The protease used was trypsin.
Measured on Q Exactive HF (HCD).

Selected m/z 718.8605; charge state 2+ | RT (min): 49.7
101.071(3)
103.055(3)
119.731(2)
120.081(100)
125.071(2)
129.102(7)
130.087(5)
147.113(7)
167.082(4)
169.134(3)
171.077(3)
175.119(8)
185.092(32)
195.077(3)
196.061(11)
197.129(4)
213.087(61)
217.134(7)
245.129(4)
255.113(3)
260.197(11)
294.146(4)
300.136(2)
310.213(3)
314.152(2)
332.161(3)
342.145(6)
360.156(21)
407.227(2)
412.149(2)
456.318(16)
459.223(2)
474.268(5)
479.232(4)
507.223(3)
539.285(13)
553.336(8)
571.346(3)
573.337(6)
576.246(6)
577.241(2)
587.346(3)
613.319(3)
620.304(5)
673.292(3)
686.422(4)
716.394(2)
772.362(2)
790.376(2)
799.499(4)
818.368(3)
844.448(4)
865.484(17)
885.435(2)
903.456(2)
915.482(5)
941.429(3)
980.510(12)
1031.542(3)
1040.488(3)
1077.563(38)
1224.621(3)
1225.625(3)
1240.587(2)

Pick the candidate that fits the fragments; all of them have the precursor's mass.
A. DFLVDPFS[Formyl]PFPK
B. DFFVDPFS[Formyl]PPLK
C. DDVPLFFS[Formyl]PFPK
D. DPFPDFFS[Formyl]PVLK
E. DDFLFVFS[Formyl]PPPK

Best fit: D
Count the b and y ions that match: 1 for A, 4 for B, 1 for C, 11 for D and 1 for E.

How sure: highly likely, 90%
Interpreted peaks:
120.081  imm. F
129.102  y1-H2O
130.087  y1-NH3
147.113  y1
169.134  internal-PV-CO
185.092  a2
195.077  b2-H2O
197.129  internal-PV
213.087  b2
217.134  internal-PF-CO
245.129  internal-PF
260.197  y2
310.213  internal-PVL
332.161  a3
342.145  b3-H2O
360.156  b3
456.318  y4
459.223  internal-FS[Formyl]PV
507.223  internal-FPDF
539.285  y9++
553.336  y5-H2O
571.346  y5
865.484  y7
980.510  y8
1077.563  y9
1224.621  y10
1225.625  y10 iso1